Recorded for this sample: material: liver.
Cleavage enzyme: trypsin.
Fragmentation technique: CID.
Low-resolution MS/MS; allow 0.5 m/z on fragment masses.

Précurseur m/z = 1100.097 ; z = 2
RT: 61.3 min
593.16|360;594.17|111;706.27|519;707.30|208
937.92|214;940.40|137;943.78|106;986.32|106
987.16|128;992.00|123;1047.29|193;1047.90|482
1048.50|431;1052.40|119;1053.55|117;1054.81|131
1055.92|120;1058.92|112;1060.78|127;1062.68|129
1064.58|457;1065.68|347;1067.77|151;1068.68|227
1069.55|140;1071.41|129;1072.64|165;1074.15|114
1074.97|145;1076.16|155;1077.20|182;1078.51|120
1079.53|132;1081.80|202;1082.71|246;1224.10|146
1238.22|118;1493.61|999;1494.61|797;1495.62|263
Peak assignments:
mz,ion
940.40,y9
1493.61,y15
986.32,y19++
593.16,b5
706.27,b6 +I
594.17,b5 isotope
707.30,b6 isotope
1494.61,y15 isotope
Peptide: [Carbamidomethyl]-GIHVEIPGAQAESLGPLQVAR, 20% or GIH[Carbamidomethyl]VEIPGAQAESLGPLQVAR, 10%
Measured neutral mass: 2198.179 Da